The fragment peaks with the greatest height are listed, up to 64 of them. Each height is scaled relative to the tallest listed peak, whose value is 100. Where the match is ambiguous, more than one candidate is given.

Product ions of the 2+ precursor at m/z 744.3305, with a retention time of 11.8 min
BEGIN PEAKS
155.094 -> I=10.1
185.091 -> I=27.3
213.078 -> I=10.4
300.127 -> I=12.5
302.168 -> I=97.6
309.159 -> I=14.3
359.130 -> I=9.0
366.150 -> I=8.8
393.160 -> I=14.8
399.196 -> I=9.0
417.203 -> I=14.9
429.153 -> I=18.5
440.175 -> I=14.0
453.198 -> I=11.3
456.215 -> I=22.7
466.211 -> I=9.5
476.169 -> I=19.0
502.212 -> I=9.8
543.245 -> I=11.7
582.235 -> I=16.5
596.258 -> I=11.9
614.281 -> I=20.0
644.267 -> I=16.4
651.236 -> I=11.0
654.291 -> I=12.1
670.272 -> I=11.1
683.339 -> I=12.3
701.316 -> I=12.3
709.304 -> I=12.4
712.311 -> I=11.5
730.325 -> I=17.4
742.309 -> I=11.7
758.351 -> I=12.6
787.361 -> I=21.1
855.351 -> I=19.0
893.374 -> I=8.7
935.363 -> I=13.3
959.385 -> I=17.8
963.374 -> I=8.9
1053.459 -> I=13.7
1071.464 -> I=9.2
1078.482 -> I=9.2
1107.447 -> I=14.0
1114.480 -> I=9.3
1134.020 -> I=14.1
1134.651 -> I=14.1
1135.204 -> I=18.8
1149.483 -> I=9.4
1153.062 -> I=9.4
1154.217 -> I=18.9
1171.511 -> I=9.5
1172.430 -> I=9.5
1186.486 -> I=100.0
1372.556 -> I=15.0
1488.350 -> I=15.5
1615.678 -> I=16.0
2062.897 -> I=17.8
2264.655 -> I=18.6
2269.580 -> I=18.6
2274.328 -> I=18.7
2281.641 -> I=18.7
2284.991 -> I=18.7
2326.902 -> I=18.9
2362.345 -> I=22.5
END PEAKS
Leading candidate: GPTAESASGPSEDPSV
Reliability: 99%
Theoretical neutral mass: 1486.6423 Da | Intensity explained: 37% | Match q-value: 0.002 | From protein: Sequestosome-1 (SQSTM1, Q13501) | Protein's organism: Homo sapiens | Observed mass: 1486.646 Da | Order not fixed by the main ion series: G1-E5, P10-E12, P14-V16
Peak assignments:
BEGIN PEAKS
155.094 -> I=10.1 <?>
185.091 -> I=27.3 <?>
213.078 -> I=10.4 <?>
300.127 -> I=12.5 <?>
302.168 -> I=97.6 <y3>
309.159 -> I=14.3 <b4-H2O>
359.130 -> I=9.0 <?>
366.150 -> I=8.8 <?>
393.160 -> I=14.8 <?>
399.196 -> I=9.0 <y4-H2O>
417.203 -> I=14.9 <y4>
429.153 -> I=18.5 <?>
440.175 -> I=14.0 <?>
453.198 -> I=11.3 <?>
456.215 -> I=22.7 <b5>
466.211 -> I=9.5 <?>
476.169 -> I=19.0 <?>
502.212 -> I=9.8 <?>
543.245 -> I=11.7 <b6>
582.235 -> I=16.5 <?>
596.258 -> I=11.9 <b7-H2O>
614.281 -> I=20.0 <b7>
644.267 -> I=16.4 <?>
651.236 -> I=11.0 <?>
654.291 -> I=12.1 <?>
670.272 -> I=11.1 <?>
683.339 -> I=12.3 <?>
701.316 -> I=12.3 <b8>
709.304 -> I=12.4 <?>
712.311 -> I=11.5 <y7-H2O>
730.325 -> I=17.4 <y7>
742.309 -> I=11.7 <?>
758.351 -> I=12.6 <b9>
787.361 -> I=21.1 <y8>
855.351 -> I=19.0 <?>
893.374 -> I=8.7 <?>
935.363 -> I=13.3 <?>
959.385 -> I=17.8 <?>
963.374 -> I=8.9 <?>
1053.459 -> I=13.7 <b12-H2O>
1071.464 -> I=9.2 <b12>
1078.482 -> I=9.2 <?>
1107.447 -> I=14.0 <?>
1114.480 -> I=9.3 <?>
1134.020 -> I=14.1 <?>
1134.651 -> I=14.1 <?>
1135.204 -> I=18.8 <?>
1149.483 -> I=9.4 <?>
1153.062 -> I=9.4 <?>
1154.217 -> I=18.9 <?>
1171.511 -> I=9.5 <?>
1172.430 -> I=9.5 <?>
1186.486 -> I=100.0 <b13>
1372.556 -> I=15.0 <?>
1488.350 -> I=15.5 <?>
1615.678 -> I=16.0 <?>
2062.897 -> I=17.8 <?>
2264.655 -> I=18.6 <?>
2269.580 -> I=18.6 <?>
2274.328 -> I=18.7 <?>
2281.641 -> I=18.7 <?>
2284.991 -> I=18.7 <?>
2326.902 -> I=18.9 <?>
2362.345 -> I=22.5 <?>
END PEAKS

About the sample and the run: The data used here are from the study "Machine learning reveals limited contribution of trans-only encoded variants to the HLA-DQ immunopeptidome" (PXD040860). Sample origin: Homo sapiens. The sample: run type: fraction series; strain: IHW09031; material: HLA-homozygous B lymphoblastoid cells; medium: RPMI with 15% fetal bovine serum and sodium pyruvate; extract: HLA-DQ-bound peptides (SPVL3 antibody affinity eluate); fraction: RP-HPLC fraction 16. Peptides analyzed as is, no protease digest. What were the spectra measured on? TripleTOF 5600.